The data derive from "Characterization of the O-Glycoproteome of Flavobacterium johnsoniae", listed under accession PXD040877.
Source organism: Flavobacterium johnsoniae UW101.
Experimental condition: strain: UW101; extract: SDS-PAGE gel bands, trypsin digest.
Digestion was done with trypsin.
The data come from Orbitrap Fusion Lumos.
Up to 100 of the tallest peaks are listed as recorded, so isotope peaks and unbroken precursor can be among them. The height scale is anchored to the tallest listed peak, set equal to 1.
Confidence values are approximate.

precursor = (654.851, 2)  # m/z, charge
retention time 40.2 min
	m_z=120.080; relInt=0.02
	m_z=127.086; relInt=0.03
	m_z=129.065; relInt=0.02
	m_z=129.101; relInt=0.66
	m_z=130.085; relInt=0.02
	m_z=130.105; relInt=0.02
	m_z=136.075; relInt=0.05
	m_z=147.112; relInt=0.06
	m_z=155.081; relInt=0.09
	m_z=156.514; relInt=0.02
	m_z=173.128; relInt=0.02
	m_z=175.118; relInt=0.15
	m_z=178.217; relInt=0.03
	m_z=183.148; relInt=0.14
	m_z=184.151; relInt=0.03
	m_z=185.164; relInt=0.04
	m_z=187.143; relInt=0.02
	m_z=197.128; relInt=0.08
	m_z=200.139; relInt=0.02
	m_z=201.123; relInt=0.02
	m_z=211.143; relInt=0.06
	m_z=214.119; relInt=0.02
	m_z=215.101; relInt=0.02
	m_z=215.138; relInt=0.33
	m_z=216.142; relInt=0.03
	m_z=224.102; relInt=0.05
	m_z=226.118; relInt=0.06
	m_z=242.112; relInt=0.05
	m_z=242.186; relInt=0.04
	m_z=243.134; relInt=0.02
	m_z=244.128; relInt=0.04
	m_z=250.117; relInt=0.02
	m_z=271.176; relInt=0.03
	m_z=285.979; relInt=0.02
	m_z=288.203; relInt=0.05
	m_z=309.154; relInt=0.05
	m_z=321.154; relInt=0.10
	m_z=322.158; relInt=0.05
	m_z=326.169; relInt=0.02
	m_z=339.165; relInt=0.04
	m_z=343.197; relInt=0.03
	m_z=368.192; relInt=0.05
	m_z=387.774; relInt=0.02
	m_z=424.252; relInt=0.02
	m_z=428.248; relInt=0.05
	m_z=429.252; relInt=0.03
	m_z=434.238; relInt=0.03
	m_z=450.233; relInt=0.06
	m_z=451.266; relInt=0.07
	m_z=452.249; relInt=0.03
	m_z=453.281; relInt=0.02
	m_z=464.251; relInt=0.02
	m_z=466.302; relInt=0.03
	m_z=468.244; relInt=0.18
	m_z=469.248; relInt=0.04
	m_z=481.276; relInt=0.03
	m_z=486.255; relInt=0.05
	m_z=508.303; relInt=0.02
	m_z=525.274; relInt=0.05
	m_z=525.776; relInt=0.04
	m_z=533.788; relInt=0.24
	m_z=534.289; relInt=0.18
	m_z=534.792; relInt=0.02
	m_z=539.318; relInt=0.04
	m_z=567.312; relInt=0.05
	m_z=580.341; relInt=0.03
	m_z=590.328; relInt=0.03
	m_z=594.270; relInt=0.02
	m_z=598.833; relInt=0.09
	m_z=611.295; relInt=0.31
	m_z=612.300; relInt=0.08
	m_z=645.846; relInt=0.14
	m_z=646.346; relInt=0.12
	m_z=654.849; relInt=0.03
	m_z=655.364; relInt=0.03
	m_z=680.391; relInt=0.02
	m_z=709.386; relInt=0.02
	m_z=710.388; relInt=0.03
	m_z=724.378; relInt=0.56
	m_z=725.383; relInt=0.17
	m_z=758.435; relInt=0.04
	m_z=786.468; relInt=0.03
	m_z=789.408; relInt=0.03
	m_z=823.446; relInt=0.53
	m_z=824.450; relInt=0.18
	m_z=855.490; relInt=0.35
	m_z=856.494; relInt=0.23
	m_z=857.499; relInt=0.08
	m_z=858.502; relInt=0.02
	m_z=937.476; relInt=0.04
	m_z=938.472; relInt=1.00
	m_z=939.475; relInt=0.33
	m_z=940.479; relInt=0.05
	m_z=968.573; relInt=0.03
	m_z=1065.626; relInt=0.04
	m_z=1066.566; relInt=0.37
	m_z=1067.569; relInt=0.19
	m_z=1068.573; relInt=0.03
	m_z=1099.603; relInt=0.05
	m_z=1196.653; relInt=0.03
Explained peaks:
136.075  Imm-Y
175.118  y1
215.101  DV internal
215.138  a2
216.142  a2 13C
242.186  IK internal
243.134  b2
244.128  KD internal
271.176  y2-NH3
288.203  y2
343.197  KDV internal
434.238  y3-NH3
451.266  y3
468.244  b4-H2O
469.248  b4-H2O 13C
486.255  b4
525.274  y8-NH3++
525.776  y8-NH3++ 13C
533.788  y8++
534.289  y8++ 13C
534.792  y8++ 13C2
567.312  b5-H2O
590.328  y9++
594.270  y4-NH3
611.295  y4
612.300  y4 13C
645.846  parent-H2O++
646.346  parent-H2O++ 13C
654.849  parent++
680.391  b6-H2O
724.378  y5
725.383  y5 13C
823.446  y6
824.450  y6 13C
938.472  y7
939.475  y7 13C
940.479  y7 13C2
1066.566  y8
1067.569  y8 13C
1068.573  y8 13C2
Top candidate: EIKDVLC[+57.0215]YLR
P(correct): 0.99
Monoisotopic mass: 1307.6908 Da
Matched intensity: 63%
Cleavages seen: 9 of 9
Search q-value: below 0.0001
Protein: DNA 3'-5' helicase (Fjoh_2924, A5FFS5)
Apparently also in the isolation window: IPGANAGIENILK/2 at m/z 655.38, with y1 147.112, b2 211.143, y7 786.468, b10 937.476, y11 1099.603, y12 1196.653